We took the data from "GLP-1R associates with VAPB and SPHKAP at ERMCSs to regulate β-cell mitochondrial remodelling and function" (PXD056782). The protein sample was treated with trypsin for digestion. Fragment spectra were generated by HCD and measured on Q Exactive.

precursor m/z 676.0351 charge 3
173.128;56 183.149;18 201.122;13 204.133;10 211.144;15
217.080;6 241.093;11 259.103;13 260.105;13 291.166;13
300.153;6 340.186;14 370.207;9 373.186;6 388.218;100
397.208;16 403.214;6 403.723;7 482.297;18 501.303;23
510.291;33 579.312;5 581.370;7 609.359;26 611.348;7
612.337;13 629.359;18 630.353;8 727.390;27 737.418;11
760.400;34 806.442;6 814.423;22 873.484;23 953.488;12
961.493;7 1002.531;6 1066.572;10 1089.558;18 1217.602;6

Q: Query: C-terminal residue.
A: Lysine, written K.

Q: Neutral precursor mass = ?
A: From (m/z − 1.00728) × 3 we get 2025.083 Da.

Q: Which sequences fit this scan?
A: SIPLEGLVQSELMQLPSGK
ID confidence: almost certain, 99%

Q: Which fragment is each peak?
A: 173.13: a2 | 183.15: internal IP-CO | 201.12: b2 | 204.13: y2 | 211.14: internal IP | 217.08: internal SE | 260.11: internal MQ | 291.17: y3 | 300.15: internal LEG | 340.19: internal PLE | 370.21: y4-H2O | 388.22: y4 | 397.21: internal PLEG | 501.30: y5 | 510.29: internal PLEGL | 579.31: b6-H2O | 609.36: internal PLEGLV | 611.35: y6-H2O | 612.34: y6-NH3 | 629.36: y6 | 760.40: y7 | 873.48: y8 | 1002.53: y9 | 1089.56: y10

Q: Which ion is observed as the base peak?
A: It is y4 at m/z 388.218: the last 4 residues (PSGK), charge 1+.